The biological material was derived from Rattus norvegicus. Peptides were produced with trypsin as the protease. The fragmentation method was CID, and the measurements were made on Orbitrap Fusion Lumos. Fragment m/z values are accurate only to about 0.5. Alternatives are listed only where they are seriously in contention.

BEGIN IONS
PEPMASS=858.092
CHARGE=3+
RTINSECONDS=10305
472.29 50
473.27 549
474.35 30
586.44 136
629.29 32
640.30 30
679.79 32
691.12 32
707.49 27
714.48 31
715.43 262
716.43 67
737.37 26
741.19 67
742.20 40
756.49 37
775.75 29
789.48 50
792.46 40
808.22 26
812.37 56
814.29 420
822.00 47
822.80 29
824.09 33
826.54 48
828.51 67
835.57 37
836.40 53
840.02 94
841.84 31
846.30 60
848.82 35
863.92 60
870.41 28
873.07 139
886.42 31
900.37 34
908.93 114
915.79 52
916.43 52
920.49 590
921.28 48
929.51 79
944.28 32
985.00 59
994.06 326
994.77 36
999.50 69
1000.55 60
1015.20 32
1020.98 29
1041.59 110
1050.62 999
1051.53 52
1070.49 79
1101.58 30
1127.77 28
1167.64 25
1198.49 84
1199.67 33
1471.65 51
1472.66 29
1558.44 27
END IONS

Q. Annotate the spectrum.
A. 1050.62 is b16²⁺; 920.49 is b14-H2O²⁺; 473.27 is y2; 994.06 is b15²⁺; 715.43 is y4; 873.07 is b13²⁺; 586.44 is y3; 1041.59 is b16-H2O²⁺; 1198.49 is b8; 929.51 is y6; 1070.49 is b7; 999.50 is b6; 716.43 is y4+i; 828.51 is y5; 916.43 is y14²⁺; 1471.65 is b10; 1199.67 is b8+i; 679.79 is b9²⁺; 1101.58 is y8; 474.35 is y2+i; 640.30 is b3; 1472.66 is b10+i; 870.41 is b5

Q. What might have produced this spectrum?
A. [+229.1629]-C[+57.0215]SYTEEAQC[+57.0215]IDGTIEIPK[+229.1629]
How sure: very strong
Other candidates: -

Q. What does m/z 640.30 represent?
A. Assignment for m/z 640.30: b3, i.e. the first 3 residues (CSY), charge 1+.

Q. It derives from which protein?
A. Beta-2-glycoprotein 1 (Apoh, P26644), residues 259 to 276.

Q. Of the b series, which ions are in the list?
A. b3, b5, b6, b7, b8, b9, b10, b13, b15 and b16.